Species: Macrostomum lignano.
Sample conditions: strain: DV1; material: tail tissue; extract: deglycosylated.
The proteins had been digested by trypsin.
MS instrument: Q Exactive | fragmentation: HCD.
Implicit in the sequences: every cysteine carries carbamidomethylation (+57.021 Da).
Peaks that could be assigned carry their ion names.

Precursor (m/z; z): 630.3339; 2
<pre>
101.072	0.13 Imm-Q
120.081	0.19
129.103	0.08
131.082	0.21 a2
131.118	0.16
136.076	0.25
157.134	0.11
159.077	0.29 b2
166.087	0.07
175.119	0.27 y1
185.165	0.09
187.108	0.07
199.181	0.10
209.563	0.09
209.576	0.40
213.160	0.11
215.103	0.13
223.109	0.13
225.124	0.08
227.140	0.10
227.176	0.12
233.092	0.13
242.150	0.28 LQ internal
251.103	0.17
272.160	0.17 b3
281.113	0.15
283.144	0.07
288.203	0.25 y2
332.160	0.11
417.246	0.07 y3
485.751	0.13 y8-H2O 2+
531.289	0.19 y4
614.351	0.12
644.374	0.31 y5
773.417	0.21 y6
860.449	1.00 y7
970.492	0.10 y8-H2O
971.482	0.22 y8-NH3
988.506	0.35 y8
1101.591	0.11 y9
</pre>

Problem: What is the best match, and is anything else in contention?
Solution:
1. SALQSELNELR 0.99

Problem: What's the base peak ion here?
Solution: The signal at m/z 860.449 corresponds to y7, namely the last 7 residues (SELNELR), charge 1+.

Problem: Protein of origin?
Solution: Paramyosin (A0A1I8ISG5), residues 1581 to 1591 (shared; other genes: 3).

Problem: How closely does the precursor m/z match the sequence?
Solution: A theoretical m/z of 630.3331 puts the error at +1.2 ppm.